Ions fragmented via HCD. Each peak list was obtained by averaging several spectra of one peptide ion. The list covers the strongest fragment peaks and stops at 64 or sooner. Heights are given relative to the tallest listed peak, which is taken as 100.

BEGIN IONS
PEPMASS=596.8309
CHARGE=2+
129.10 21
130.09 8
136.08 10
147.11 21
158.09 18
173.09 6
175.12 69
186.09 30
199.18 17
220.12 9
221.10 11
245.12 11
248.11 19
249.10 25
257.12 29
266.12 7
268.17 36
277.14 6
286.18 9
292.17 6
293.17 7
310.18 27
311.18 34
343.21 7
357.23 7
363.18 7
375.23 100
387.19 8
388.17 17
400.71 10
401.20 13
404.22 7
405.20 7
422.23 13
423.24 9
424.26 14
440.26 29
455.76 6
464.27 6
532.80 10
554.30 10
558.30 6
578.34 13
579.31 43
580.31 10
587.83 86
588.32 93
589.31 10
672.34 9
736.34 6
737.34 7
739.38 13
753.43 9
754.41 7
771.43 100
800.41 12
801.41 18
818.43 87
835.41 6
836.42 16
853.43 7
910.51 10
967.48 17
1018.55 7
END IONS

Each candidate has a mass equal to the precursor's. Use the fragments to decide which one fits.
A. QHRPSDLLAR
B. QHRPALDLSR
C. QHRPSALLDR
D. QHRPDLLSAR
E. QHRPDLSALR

Select B (QHRPALDLSR). Match counts for b and y ions: 7 for A, 9 for B, 7 for C, 7 for D and 7 for E.

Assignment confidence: high
Interpreted peaks: [(771.43, "y7"), (375.23, "y3"), (588.32, "p-NH3^2"), (818.43, "b7"), (587.83, "p-H2O^2"), (175.12, "y1"), (249.10, "b2-NH3"), (248.11, "b2-H2O"), (801.41, "b7-NH3"), (158.09, "y1-NH3"), (401.20, "b7-NH3^2"), (422.23, "b3"), (800.41, "b7-H2O"), (245.12, "y2-NH3"), (400.71, "b7-H2O^2"), (532.80, "y9^2"), (910.51, "y8-NH3"), (753.43, "y7-H2O"), (266.12, "b2"), (754.41, "y7-NH3"), (293.17, "y5-H2O^2"), (404.22, "b3-H2O"), (357.23, "y3-H2O"), (1018.55, "b9"), (405.20, "b3-NH3"), (464.27, "y8^2"), (455.76, "y8-NH3^2")]